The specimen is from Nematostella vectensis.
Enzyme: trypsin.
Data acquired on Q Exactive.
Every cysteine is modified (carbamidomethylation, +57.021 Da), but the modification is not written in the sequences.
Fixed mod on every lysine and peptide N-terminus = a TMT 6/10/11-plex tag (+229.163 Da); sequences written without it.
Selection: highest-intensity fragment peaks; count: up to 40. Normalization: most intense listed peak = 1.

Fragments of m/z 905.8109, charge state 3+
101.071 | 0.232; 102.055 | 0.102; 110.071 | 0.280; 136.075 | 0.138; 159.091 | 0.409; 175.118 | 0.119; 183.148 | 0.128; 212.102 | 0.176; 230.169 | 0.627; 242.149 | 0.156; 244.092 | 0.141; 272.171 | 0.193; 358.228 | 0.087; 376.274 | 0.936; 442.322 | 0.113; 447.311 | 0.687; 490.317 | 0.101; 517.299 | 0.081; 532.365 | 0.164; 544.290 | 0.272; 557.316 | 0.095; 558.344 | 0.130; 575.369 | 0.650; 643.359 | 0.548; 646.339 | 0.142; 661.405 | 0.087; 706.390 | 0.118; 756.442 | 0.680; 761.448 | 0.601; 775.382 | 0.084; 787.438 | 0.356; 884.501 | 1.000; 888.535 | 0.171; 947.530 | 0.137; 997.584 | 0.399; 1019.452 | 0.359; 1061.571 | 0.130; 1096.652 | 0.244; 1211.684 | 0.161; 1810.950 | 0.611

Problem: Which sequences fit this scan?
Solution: {"QGEVLQIVDQEDANWWQAK": 0.99}

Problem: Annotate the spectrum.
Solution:
| m/z | ion |
|---|---|
| 884.501 | b6 |
| 376.274 | y1 |
| 447.311 | y2 |
| 756.442 | b5 |
| 575.369 | y3 |
| 230.169 | whole tag |
| 761.448 | y4 |
| 643.359 | b4 |
| 159.091 | immonium W |
| 997.584 | b7 |
| 544.290 | b3 |
| 1096.652 | b8 |
| 101.071 | immonium Q |
| 1211.684 | b9 |
| 242.149 | int(LQ) |
| 244.092 | int(DQ) |
| 947.530 | y5 |
| 558.344 | y3-17 |
| 1061.571 | y6 |
| 102.055 | immonium E |
| 358.228 | b1 |